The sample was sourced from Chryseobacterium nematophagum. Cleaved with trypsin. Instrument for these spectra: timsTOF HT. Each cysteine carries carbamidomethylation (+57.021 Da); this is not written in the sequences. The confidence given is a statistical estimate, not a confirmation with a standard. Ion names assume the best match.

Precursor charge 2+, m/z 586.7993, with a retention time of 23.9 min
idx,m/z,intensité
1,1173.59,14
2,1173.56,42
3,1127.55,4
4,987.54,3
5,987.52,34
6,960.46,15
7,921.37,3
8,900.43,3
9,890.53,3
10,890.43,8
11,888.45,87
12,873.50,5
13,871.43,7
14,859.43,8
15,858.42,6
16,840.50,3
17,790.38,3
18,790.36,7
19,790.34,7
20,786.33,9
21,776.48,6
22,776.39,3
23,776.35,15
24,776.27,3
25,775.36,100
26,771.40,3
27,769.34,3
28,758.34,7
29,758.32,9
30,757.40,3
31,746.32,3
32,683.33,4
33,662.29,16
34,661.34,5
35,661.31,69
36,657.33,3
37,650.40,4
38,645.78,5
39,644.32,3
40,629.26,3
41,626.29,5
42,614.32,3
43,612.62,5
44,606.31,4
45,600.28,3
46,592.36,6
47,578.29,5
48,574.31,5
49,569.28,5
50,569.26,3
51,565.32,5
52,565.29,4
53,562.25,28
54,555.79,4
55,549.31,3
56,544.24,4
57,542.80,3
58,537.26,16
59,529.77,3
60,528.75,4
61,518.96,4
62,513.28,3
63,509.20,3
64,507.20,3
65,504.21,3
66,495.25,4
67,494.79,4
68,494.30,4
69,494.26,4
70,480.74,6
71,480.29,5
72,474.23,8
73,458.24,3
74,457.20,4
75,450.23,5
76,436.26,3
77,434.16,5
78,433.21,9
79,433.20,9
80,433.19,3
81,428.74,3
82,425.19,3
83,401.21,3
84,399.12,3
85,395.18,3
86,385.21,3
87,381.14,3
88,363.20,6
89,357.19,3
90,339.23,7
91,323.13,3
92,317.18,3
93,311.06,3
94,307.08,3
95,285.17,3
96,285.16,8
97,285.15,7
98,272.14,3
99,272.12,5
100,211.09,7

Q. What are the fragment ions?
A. 433.20 = y4, 562.25 = y5 +E, 661.31 = y6 +V, 775.36 = y7 +N, 888.45 = y8 +I, 987.52 = y9 +V, 494.26 = y9^2, 285.15 = b3 +GQV, 544.24 = y5-18, 758.34 = y7-17, 871.43 = y8-17, 495.25 = b5-17, 578.29 = precursor-17^2

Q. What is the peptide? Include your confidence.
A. GQVINVEGNDK
Conf.: 99%

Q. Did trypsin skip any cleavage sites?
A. Zero.

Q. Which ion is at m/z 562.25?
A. m/z 562.25 is y5: the last 5 residues (EGNDK), charge 1+.

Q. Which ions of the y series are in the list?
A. y4, y5, y6, y7, y8 and y9.